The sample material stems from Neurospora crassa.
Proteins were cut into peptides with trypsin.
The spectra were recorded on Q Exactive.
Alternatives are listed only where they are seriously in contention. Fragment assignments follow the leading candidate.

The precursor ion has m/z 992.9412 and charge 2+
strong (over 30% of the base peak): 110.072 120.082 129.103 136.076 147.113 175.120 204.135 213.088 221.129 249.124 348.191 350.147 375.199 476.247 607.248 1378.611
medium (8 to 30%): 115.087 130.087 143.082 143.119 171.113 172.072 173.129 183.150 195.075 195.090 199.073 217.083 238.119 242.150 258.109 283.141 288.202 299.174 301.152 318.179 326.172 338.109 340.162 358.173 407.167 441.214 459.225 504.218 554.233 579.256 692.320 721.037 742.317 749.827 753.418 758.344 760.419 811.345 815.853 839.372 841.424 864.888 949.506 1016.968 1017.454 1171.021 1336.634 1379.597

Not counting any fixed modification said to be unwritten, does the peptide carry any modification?
Nope.

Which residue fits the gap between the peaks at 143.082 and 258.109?
It works out to 115.027, which fits aspartate (D) (residue mass 115.027).

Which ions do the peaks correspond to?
{"110.072": "immonium H", "115.087": "a2", "120.082": "immonium F", "129.103": "y1-H2O", "130.087": "y1-NH3", "143.082": "b2", "147.113": "y1", "172.072": "GN internal", "195.090": "HG internal", "199.073": "SE-H2O internal", "204.135": "y2", "213.088": "DP internal", "217.083": "SE internal", "221.129": "TF-CO internal", "249.124": "TF internal", "258.109": "b3", "301.152": "y3-NH3", "318.179": "y3", "350.147": "PDH internal", "358.173": "y4-NH3", "375.199": "y4", "407.167": "PDHG internal", "459.225": "y5-NH3", "476.247": "y5", "554.233": "PDHGF internal", "579.256": "y11-NH3^2+", "607.248": "b6", "692.320": "y7", "749.827": "y14-NH3^2+", "758.344": "y14^2+", "811.345": "b8", "815.853": "y15^2+", "1378.611": "y13"}

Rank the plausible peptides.
AADPDHGFSTFFSETGNGK (99%)

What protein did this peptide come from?
Tubulin alpha-B chain (tba-2, P38669), residues 42 to 60.

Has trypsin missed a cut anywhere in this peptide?
Zero missed sites.

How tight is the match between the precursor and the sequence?
The calculated m/z comes out at 992.9372, for an error of +4.0 ppm.

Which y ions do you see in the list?
y1, y2, y3, y4, y5, y7, y13, y14 and y15.